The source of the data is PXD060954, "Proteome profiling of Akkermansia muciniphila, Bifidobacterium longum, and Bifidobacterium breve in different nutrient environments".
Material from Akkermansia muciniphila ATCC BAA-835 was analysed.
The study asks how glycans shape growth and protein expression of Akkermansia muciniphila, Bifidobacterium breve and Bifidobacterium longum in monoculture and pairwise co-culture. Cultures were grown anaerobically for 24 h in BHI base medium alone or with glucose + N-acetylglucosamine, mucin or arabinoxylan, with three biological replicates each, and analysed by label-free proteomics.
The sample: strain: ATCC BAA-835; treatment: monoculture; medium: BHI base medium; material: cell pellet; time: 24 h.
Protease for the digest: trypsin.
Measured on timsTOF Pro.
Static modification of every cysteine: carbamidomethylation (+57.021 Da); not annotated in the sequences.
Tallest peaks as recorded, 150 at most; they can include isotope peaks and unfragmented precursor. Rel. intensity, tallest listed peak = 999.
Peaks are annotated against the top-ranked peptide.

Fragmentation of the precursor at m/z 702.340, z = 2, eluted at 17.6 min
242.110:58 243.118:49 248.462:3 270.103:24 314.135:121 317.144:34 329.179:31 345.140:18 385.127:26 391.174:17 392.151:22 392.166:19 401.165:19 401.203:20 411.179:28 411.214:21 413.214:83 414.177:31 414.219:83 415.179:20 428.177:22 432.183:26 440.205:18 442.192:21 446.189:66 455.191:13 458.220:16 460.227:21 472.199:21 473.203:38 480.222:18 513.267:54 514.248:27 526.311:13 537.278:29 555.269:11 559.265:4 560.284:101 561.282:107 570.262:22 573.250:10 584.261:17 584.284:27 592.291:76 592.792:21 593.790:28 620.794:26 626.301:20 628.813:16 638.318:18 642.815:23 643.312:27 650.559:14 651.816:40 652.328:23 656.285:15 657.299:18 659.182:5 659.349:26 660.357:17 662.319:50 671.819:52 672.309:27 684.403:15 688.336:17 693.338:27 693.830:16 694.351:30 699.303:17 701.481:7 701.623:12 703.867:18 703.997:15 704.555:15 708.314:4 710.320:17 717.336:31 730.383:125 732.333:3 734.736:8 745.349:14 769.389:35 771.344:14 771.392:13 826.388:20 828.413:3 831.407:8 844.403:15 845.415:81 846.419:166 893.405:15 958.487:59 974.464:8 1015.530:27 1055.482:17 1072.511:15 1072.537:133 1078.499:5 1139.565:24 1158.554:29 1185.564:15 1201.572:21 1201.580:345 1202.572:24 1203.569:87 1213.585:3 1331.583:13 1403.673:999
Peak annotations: b3-H2O = 314.135, internal TEGG = 345.140, y3 = 413.214, internal FHE = 414.177, b5-H2O = 428.177, b5 = 446.189, b6 = 559.265, y4 = 560.284, y11-H2O++ = 592.291, y11-H2O++ 13C = 592.792, y12-H2O++ = 642.815, y12-NH3++ = 643.312, y12++ = 651.816, b7-H2O = 656.285, y5 = 659.349, y5 13C = 660.357, precursor-H2O++ = 693.338, precursor-NH3++ = 693.830, a8 = 717.336, y6 = 730.383, b8 = 745.349, b9-H2O = 826.388, b9 = 844.403, y7 = 845.415, y8 = 958.487, y9 = 1015.530, y10 = 1072.537, y11 = 1201.580, precursor = 1403.673
Proposed peptide: TTEGGLDAVFHEK [0.99]
Modifications: none
Calculated monoisotopic mass: 1402.6729 Da
Share of listed intensity explained: 57%
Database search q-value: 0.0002
Protein: Pyridoxine 5'-phosphate synthase (pdxJ, B2URE7)
Position in protein: 106-118
Species: Akkermansia muciniphila
Precursor neutral mass: 1402.665 Da
Peptide ends: one end was not made by the enzyme
Order not fixed by the main ion series: H11-K13